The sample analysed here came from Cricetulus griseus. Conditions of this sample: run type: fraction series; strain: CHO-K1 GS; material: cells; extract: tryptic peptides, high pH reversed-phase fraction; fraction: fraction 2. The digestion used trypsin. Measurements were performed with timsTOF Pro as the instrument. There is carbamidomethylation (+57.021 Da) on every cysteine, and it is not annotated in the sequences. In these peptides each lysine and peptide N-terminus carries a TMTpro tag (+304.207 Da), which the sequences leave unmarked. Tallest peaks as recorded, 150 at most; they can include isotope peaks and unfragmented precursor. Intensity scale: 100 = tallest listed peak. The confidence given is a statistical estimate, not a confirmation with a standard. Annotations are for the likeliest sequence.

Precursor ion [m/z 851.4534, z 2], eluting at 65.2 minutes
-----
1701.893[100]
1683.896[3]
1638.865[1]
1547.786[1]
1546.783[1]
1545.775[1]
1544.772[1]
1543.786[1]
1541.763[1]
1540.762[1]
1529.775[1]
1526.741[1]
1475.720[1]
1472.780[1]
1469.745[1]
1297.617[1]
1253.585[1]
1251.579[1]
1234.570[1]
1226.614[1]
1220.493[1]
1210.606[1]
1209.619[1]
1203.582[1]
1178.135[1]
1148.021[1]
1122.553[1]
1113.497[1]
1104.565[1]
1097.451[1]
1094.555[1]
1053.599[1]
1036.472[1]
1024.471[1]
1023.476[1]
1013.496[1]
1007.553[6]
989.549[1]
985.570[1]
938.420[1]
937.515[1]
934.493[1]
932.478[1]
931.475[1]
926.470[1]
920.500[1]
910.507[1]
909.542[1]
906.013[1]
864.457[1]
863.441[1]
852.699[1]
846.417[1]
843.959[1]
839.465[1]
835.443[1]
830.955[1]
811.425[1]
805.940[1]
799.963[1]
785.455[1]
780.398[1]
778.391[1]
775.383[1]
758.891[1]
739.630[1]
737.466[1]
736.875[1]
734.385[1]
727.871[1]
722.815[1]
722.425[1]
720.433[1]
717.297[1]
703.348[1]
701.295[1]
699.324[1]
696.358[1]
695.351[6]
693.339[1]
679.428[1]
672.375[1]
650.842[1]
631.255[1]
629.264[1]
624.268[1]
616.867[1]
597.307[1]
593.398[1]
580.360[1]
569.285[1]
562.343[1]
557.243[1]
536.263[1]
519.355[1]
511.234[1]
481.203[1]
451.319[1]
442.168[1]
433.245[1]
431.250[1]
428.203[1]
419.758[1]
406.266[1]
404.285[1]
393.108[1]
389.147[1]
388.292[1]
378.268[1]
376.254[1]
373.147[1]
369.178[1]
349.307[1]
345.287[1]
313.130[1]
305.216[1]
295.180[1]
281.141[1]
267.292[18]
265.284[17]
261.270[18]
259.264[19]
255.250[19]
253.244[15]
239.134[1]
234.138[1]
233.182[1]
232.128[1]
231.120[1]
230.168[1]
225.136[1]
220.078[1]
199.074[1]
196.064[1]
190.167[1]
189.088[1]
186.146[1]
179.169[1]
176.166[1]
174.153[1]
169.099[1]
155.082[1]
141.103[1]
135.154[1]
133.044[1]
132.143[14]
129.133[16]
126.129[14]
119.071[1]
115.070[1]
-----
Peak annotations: 126.129: reporter ion, 129.133: reporter ion, 132.143: reporter ion, 133.044: immonium C(cam), 135.154: reporter ion, 305.216: whole tag, 378.268: a(1), 406.266: b(1), 451.319: y(1), 562.343: y(2)-18, 580.360: y(2), 679.428: y(3), 695.351: b(4), 696.358: b(4) 13C, 835.443: a(6), 839.465: y(4), 863.441: b(6), 910.507: y(5), 989.549: y(6)-18, 1007.553: y(6), 1023.476: b(7), 1024.471: b(7) 13C, 1104.565: y(7)-18, 1122.553: b(8), 1209.619: y(8), 1251.579: b(9), 1701.893: prec
Peptide candidates:
1. TSSDPACVEK, 60%
Neutral mass: 1700.892 Da